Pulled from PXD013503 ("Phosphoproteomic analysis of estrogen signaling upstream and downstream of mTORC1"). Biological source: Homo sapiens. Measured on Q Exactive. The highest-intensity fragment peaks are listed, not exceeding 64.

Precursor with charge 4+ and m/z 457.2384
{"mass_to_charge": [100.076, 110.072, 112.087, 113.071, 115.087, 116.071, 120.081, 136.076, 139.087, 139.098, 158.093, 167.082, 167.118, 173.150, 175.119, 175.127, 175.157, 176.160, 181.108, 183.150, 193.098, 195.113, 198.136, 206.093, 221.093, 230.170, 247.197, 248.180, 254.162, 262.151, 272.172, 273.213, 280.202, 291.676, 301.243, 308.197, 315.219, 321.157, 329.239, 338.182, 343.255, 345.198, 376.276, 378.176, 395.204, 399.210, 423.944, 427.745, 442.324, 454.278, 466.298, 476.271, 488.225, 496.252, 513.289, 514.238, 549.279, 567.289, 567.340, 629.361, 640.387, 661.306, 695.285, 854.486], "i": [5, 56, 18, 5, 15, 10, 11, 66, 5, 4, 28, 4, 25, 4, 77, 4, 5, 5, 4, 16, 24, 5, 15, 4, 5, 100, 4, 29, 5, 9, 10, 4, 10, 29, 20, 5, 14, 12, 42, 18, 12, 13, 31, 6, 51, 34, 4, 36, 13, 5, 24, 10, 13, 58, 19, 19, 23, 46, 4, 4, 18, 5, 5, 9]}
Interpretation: [+229.1629]-VHYRS[+79.9663]PPLATGYR, 0.99
Mods: a TMT 6/10/11-plex tag on the N-terminus and phosphorylation on S5; Monoisotopic mass: 1824.9239 Da; Bond coverage: 8 of 12; From protein: Probable RNA-binding protein 23 (RBM23, Q86U06); Residues: 124-136; Organism: Homo sapiens; Order not fixed by the main ion series: R4-L8
Assignments: whole tag at 230.170 | y1 at 175.119 | imm(Y) at 136.076 | y4 at 496.252 | imm(H) at 110.072 | y3 at 395.204 | y5 at 567.289 | b1 at 329.239 | b5-H3PO4^2 at 427.745 | y1-NH3 at 158.093 | int. PP-CO at 167.118 | int. GY-CO at 193.098 | b2 at 466.298 | y5-H2O at 549.279 | a1 at 301.243 | imm(R-NH3) at 112.087 | y2 at 338.182 | y2-NH3 at 321.157 | b6-H3PO4^2 at 476.271 | b5-H3PO4 at 854.486 | y3-NH3 at 378.176 | int. PPL at 308.197 | int. PP at 195.113 | int. GY at 221.093 | b3 at 629.361